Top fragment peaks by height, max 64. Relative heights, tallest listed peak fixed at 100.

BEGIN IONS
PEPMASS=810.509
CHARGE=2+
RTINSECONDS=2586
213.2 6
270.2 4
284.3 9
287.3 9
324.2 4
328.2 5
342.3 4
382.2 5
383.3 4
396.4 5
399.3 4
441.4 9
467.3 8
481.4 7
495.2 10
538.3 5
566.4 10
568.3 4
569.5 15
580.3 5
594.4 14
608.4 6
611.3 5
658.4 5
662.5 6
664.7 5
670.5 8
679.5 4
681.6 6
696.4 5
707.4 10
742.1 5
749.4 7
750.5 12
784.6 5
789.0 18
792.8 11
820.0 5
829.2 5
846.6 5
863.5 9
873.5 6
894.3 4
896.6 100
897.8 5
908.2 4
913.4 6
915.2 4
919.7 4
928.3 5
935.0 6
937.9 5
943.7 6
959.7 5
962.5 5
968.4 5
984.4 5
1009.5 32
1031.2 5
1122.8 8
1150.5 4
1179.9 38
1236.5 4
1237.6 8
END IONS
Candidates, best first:
1. VLGK[Carbamyl]GLLPETPLIVK: high
Chemical formula: C76H134N18O20
Calculated monoisotopic mass: 1619.0022 Da
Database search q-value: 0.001
Identified fragments: 896.6 = y8; 1179.9 = y11; 1009.5 = y9; 569.5 = y5; 594.4 = b6-NH3; 707.4 = b7-NH3; 441.4 = b4; 670.5 = y6; 1122.8 = y10; 481.4 = b5-NH3; 213.2 = b2; 611.3 = b6; 897.8 = y8 M+1; 342.3 = y3-NH3; 270.2 = b3

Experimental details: The analysed material came from Caenorhabditis elegans. The sample: strain: N2; genotype: wild type; material: whole worms; time: young adult; extract: amyloid enrichment (water-recovered, NaCl-precipitated insoluble fraction). The protease used was trypsin. Spectra from Orbitrap Fusion Lumos, fragmentation method HCD. Expect fragment mass errors of up to 0.5 m/z.